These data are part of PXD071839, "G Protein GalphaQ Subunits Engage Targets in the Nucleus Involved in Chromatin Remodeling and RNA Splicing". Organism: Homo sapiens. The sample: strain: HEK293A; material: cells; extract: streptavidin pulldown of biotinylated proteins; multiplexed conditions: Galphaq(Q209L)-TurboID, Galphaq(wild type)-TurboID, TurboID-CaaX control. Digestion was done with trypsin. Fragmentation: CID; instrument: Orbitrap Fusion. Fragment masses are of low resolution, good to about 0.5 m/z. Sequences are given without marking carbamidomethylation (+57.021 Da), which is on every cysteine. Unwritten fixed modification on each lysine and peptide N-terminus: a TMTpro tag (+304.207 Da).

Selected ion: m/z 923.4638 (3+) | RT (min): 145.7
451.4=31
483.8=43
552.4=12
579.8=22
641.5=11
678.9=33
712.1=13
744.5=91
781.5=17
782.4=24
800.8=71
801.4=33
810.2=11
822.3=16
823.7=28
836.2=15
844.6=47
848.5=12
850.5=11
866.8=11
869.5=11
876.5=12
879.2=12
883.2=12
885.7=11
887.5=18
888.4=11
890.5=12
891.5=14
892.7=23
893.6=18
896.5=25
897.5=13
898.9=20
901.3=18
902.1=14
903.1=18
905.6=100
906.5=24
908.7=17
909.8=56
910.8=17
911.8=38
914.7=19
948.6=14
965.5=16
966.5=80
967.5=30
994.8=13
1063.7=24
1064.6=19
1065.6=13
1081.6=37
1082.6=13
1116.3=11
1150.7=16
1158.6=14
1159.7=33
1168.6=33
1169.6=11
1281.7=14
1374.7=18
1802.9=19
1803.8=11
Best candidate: GYFN(+0.98)EELSEILSDPSDDTK
How sure: highly likely
Runners-up: n/a
Formula: C109[13C]14H188N22[15N]4O45
Theoretical neutral mass: 2767.3573 Da
Intensity explained: 48%
Bond coverage: 10 of 18
Observed mass: 2767.370 Da
Annotated peaks:
y1 451.4
y2 552.4
y4 782.4
y5 869.5
y6 966.5
y6++ 483.8
y7 1081.6
y8 1168.6
y9 1281.7
y9++ 641.5
b7 1158.6
b7++ 579.8
b9 1374.7
b10++ 744.5
b11++ 800.8
b12++ 844.6
b13 1802.9
b18++ 1159.7
y6-H2O 948.6
b9-H2O++ 678.9
y6 M+1 967.5
y7 M+1 1082.6
y8 M+1 1169.6
b13 M+1 1803.8